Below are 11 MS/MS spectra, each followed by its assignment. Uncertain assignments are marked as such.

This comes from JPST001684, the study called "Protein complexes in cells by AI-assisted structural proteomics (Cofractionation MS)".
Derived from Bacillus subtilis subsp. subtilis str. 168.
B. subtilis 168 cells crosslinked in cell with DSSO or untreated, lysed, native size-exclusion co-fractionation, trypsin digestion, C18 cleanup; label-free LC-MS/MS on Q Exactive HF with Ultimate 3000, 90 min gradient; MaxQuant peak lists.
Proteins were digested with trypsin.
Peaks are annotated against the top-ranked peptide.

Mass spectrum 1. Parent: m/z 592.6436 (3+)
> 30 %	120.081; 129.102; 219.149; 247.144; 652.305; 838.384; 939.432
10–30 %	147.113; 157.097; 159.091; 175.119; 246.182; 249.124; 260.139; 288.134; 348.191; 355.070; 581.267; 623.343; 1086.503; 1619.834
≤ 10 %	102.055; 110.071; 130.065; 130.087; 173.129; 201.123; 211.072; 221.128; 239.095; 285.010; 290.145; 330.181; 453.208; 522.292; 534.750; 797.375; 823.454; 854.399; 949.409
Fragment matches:
- y1, 147.113
- y2, 246.182
- y4, 522.292
- y5, 623.343
- y7, 823.454
- y14, 1619.834
- b2, 157.097
- b7, 797.375
- b8, 854.399
- y1-17, 130.087
- a2, 129.102
- internal-VTF-18, 330.181
- internal-VTF, 348.191
- Imm-E, 102.055
- Imm-F, 120.081
Leading candidate: GVEE(+14.02)RPDGVTVTFEVK
Confidence in the match: speculative, 25%
Other possibilities: GVE(+14.02)ERPDGVTVTFEVK (speculative, 25%); GVEER(+14.02)PDGVTVTFEVK (speculative, 20%); GVEERPD(+14.02)GVTVTFEVK (speculative, 15%)
The site of the modification is ambiguous.

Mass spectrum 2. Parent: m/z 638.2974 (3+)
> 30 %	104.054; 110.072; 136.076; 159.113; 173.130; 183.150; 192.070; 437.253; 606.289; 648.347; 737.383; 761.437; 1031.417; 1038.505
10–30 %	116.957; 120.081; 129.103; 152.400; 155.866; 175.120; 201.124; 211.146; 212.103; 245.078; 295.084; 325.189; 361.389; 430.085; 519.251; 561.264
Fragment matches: -
Leading candidate: none found

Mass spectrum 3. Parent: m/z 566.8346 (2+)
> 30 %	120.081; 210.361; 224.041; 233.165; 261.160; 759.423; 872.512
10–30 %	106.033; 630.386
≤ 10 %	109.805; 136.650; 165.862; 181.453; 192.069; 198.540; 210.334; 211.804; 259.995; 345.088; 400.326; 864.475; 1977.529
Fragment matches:
- y5, 630.386
- y7, 872.512
- b2, 261.160
- b6, 759.423
- a2, 233.165
- Imm-F, 120.081
Leading candidate: FLIELE(+14.02)NLK
Confidence in the match: speculative, 35%

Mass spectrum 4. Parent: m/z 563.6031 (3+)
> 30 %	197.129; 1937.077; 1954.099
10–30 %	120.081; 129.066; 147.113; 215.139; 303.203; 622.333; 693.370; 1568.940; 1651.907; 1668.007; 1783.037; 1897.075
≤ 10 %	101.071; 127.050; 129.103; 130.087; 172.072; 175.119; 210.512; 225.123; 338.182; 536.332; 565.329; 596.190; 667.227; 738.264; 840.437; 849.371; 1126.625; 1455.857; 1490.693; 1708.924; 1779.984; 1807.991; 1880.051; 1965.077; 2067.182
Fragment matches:
- y1, 175.119
- y2, 338.182
- y5, 622.333
- y6, 693.370
- y7, 840.437
- b2, 129.066
- b10, 849.371
- a2, 101.071
- Imm-F, 120.081
Leading candidate: GAAGGEEAALFAGNLYR, carrying a sodium ion in place of a proton (+21.982 Da) at an undetermined site
Confidence in the match: tentative, 40%

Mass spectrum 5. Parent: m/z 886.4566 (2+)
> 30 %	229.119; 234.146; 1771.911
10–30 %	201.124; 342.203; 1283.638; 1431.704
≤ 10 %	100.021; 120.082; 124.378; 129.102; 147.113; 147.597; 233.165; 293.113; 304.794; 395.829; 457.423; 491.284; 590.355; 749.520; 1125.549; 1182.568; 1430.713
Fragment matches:
- y1, 147.113
- y2, 234.146
- y5, 491.284
- y6, 590.355
- y13, 1283.638
- y14, 1430.713
- b2, 229.119
- b3, 342.203
- b11, 1182.568
- y1-18, 129.102
- a2, 201.124
- precursor, 1771.911
- Imm-F, 120.082
- y14+i, 1431.704
Leading candidate: VEIFSAGEIVDVTGVSK and a sodium ion in place of a proton (+21.982 Da), position not fixed by the fragments
Confidence in the match: tentative, 40%

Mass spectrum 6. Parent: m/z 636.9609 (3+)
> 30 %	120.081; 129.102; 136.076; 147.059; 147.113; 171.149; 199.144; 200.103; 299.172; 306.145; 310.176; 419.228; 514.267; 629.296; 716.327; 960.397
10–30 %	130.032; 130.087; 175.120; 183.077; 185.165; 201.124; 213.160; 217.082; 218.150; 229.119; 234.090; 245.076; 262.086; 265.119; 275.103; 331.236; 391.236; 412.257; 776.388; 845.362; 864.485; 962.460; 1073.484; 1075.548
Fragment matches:
- y1, 147.113
- y2, 310.176
- y4, 514.267
- y5, 629.296
- y6, 716.327
- y7, 845.362
- y8, 960.397
- y9, 1073.484
- b2, 200.103
- b3, 299.172
- b4, 412.257
- y1-18, 129.102
- y1-17, 130.087
- b2-17, 183.077
- internal-VL-28, 185.165
- internal-ID-28, 201.124
- internal-VL, 213.160
- internal-ES, 217.082
- internal-ID, 229.119
- internal-SC[+71.0371]-28, 234.090
- internal-DE, 245.076
- internal-SC[+71.0371], 262.086
- Imm-F, 120.081
- Imm-Y, 136.076
Leading candidate: AQVLYSC[+71.0371]IDESN[+0.9840]GFYK
Confidence in the match: good, 90%

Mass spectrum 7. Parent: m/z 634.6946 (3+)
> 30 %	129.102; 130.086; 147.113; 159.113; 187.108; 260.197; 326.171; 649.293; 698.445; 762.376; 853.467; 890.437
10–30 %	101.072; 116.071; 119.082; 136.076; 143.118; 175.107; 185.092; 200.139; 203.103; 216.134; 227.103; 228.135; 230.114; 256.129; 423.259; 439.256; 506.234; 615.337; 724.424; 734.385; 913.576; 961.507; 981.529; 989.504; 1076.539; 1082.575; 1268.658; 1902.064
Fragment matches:
- y1, 147.113
- y2, 260.197
- y6, 698.445
- y8, 913.576
- b4, 506.234
- b5, 649.293
- b6, 762.376
- b7, 890.437
- b8, 989.504
- b9, 1076.539
- y1-18, 129.102
- y1-17, 130.086
- a6, 734.385
- a8, 961.507
- precursor, 1902.064
- internal-PEV, 326.171
- internal-PEVI, 439.256
- Imm-Q, 101.072
- Imm-Y, 136.076
Leading candidate: REGYE(+14.02)LQVSKPEVIIK
Confidence in the match: fair, 80%

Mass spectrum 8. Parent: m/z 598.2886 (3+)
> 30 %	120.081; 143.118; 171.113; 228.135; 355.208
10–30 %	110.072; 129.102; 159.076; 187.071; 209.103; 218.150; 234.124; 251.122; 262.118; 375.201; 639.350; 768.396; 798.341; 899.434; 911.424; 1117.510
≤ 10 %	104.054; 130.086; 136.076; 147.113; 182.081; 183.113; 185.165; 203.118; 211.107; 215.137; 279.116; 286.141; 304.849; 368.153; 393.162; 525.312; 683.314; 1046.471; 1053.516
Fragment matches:
- y1, 147.113
- y2, 218.150
- y3, 355.208
- y5, 525.312
- y6, 639.350
- y7, 768.396
- y8, 899.434
- y10, 1117.510
- b2, 171.113
- y1-18, 129.102
- y1-17, 130.086
- a2, 143.118
- internal-HA, 209.103
- internal-LN, 228.135
- internal-NF-28, 234.124
- internal-FM-28, 251.122
- internal-NF, 262.118
- internal-FM, 279.116
- internal-LNF, 375.201
- Imm-M, 104.054
- Imm-H, 110.072
- Imm-F, 120.081
Leading candidate: AVLNFMSMMENAVHAK
Confidence in the match: fair, 65%
Other possibilities: AVLNFMAM(+15.99)MENAVHAK (speculative, 20%)
Another sequence also explains some of the peaks.

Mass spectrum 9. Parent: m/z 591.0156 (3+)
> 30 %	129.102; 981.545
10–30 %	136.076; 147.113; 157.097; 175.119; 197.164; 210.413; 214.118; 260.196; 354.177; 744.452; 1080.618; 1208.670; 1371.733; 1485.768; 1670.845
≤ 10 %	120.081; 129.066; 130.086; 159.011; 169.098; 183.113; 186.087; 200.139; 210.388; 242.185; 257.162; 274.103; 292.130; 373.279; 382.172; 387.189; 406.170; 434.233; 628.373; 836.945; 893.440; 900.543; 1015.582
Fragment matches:
- y1, 147.113
- y2, 260.196
- y3, 373.279
- y7, 744.452
- y9, 900.543
- y10, 1015.582
- b2, 242.185
- b6, 628.373
- y1-18, 129.102
- y1-17, 130.086
Leading candidate: KLSEGIKN(+0.98)GVGNSILIK
Confidence in the match: good, 90%
Chemical formula: C78H139N21O25
Monoisotopic mass: 1770.0251 Da
Share of listed intensity explained: 32%

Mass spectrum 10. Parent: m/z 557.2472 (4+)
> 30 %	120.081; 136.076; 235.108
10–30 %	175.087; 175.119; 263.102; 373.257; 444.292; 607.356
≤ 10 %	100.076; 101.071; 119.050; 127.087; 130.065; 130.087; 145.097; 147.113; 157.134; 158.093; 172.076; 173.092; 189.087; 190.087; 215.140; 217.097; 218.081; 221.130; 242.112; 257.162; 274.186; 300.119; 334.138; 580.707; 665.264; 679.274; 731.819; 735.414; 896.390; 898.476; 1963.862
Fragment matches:
- y1, 175.119
- y2, 274.186
- y3, 373.257
- y4, 444.292
- y5, 607.356
- y6, 735.414
- y7, 898.476
- y12(2+), 731.819
- y15(2+), 896.390
- y17, 1963.862
- b2, 263.102
- b3, 334.138
- y1-17, 158.093
- y2-17, 257.162
- a2, 235.108
- internal-AT-28, 145.097
- internal-AT, 173.092
- internal-TS, 189.087
- Imm-Q, 101.071
- Imm-F, 120.081
- Imm-Y, 136.076
Leading candidate: DFATSELEDNPAYQYAVVR + a calcium ion in place of two protons (+37.947 Da) (site open)
Confidence in the match: good, 90%

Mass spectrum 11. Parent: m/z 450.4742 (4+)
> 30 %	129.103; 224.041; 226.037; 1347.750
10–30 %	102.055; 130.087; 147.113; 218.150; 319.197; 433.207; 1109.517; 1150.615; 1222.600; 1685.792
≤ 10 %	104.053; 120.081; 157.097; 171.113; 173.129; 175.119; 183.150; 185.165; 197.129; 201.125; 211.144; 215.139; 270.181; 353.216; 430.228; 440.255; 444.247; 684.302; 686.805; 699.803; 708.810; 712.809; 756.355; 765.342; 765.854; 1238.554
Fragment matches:
- y1, 147.113
- y2, 218.150
- y3, 319.197
- y13(2+), 708.810
- y16, 1685.792
- b2, 171.113
- b3, 270.181
- b12, 1222.600
- y1-18, 129.103
- y1-17, 130.087
- y2-17, 201.125
- y4-18, 430.228
- y13-18(2+), 699.803
- y14-18(2+), 756.355
- Imm-E, 102.055
Leading candidate: IGVLTVLNGTTDEETAK with a calcium ion in place of two protons (+37.947 Da) (unlocalised)
Confidence in the match: good, 90%